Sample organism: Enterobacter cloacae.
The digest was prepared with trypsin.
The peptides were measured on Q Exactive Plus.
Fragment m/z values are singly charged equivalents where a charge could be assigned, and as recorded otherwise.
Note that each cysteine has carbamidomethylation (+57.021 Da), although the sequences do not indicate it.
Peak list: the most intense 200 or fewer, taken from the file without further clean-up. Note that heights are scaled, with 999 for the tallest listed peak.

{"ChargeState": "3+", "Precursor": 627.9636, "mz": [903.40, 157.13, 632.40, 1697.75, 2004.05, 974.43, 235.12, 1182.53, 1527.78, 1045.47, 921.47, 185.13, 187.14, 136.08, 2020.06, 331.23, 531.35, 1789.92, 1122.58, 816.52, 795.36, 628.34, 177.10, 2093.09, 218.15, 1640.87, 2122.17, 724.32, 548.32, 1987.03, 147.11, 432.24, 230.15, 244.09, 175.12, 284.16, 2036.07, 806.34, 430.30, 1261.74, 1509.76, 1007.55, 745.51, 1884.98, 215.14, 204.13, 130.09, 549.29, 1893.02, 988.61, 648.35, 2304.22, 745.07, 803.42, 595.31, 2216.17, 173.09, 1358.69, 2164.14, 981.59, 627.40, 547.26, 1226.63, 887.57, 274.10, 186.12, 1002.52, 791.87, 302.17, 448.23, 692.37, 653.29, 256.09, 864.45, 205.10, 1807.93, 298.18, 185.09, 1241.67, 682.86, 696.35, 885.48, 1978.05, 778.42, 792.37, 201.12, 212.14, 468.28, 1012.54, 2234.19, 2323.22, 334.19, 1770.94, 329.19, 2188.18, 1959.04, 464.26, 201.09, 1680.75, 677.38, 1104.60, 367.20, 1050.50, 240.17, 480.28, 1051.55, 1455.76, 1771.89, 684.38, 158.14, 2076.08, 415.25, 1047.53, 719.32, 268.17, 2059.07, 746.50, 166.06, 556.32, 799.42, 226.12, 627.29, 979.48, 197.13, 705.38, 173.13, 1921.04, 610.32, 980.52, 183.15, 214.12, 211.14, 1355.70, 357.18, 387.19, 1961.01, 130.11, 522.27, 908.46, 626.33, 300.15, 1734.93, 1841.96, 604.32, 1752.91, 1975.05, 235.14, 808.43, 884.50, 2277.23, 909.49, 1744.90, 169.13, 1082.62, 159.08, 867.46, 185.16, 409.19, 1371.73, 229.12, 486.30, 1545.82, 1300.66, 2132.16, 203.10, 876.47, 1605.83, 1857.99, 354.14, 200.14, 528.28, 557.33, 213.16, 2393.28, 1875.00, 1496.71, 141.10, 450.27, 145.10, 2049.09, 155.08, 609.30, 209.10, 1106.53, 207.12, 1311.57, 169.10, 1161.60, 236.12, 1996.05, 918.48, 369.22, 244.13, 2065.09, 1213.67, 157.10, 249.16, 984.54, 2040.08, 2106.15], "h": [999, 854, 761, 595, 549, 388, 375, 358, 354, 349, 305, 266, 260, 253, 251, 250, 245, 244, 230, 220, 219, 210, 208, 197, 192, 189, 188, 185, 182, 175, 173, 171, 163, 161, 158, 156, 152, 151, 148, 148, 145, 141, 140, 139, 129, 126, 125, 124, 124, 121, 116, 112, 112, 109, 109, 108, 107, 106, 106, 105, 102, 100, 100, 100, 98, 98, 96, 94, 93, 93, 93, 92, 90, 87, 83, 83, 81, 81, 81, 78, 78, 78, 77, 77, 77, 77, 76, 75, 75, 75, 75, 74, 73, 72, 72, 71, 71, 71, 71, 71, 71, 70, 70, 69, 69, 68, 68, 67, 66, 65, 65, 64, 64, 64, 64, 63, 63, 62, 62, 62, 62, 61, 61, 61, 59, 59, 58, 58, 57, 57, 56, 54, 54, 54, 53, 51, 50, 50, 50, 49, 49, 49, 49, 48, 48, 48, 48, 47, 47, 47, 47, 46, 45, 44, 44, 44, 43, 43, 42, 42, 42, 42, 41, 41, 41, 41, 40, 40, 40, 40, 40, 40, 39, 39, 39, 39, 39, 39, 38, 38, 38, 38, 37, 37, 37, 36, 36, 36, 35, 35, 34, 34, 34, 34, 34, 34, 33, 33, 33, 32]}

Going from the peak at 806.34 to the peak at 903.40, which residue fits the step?
The observed gap, 97.06, agrees with the residue mass of proline (P), 97.05.

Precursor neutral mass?
Using (m/z − 1.00728) × 3, the mass is 1880.869 Da.

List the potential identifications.
AIDSALEHAAPSGDDAWR
Match confidence: very strong

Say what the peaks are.
175.12: y1+, 432.24: y3+, 547.26: y4+, 806.34: y7+, 903.40: y8+, 974.43: y9+, 1045.47: y10+, 1182.53: y11+, 1311.57: y12+, 791.87: y15++, 1697.75: y16+, 185.13: b2+, 300.15: b3+, 387.19: b4+, 908.46: b9+, 979.48: b10+, 157.13: a2+, 256.09: int. DSA-H2O, 274.10: int. DSA, 409.19: int. EHAA, 158.14: a2+ isotope, 792.37: y15++ isotope

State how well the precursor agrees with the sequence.
The calculated m/z comes out at 627.9624, for an error of +1.9 ppm.

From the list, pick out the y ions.
y1, y3, y4, y7, y8, y9, y10, y11, y12, y15 and y16.